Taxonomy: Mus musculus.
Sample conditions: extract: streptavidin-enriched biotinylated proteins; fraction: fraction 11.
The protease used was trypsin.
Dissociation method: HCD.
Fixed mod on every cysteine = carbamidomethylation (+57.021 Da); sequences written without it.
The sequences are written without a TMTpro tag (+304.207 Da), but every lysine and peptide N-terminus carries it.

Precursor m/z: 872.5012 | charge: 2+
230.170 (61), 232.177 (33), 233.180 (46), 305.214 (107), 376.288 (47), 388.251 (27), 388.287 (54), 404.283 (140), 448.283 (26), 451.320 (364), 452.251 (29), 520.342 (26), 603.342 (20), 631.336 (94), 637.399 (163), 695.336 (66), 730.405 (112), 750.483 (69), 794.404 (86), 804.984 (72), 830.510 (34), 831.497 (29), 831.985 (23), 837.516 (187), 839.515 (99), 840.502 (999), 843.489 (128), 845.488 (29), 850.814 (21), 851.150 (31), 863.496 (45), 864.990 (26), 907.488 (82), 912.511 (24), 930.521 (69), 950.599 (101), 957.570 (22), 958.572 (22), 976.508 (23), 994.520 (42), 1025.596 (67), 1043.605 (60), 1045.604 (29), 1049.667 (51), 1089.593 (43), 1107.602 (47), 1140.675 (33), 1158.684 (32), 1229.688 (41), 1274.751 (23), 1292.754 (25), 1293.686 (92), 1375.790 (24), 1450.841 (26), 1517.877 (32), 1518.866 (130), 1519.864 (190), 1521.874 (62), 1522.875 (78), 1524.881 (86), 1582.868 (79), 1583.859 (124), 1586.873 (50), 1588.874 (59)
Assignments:
mz,ion
451.320,y1
637.399,y2
750.483,y3
837.516,y4
950.599,y5
1049.667,y6
1292.754,y8
452.251,b1
695.336,b3
794.404,b4
907.488,b5
994.520,b6
1107.602,b7
1293.686,b8
1274.751,y8-18
631.336,b3-64
730.405,b4-64
843.489,b5-64
930.521,b6-64
976.508,b6-18
1043.605,b7-64
1089.593,b7-18
1229.688,b8-64
840.502,precursor-64(2+)
863.496,precursor-18(2+)
305.214,intact tag
Best match: M(+15.99)NEVISLWK
Confidence in the match: firm
Molecular formula: C67[13C]14H132N14[15N]4O21S | Monoisotopic mass: 1742.9886 Da | Error: -0.4 ppm | Intensity explained: 61% | Protein: Spectrin alpha chain, non-erythrocytic 1 (Sptan1, P16546) | Residues whose order the peaks leave open: N2-E3